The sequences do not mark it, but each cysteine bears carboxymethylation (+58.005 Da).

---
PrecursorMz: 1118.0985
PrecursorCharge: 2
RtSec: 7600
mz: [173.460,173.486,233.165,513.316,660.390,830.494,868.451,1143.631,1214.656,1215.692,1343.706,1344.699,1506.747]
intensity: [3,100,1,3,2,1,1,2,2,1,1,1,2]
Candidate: LFIQNLYEAGQQGIFPGLAR, 0.90
Theoretical neutral mass: 2234.1848 Da
Precursor mass error: -1.0 ppm
Share of listed intensity explained: 13%
Order not shown by the fragments: L1-L6, G10-Q12, G13-I14, P16-R20
Annotated peaks: a(2) (233.165); y(5) (513.316); y(6) (660.390); y(8) (830.494); y(11) (1143.631); y(12) (1214.656); y(13) (1343.706); y(13) iso1 (1344.699); y(14) (1506.747)

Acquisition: Sample source (organism): Sus scrofa. Proteins were cut into peptides with trypsin. Acquisition instrument: Orbitrap Fusion.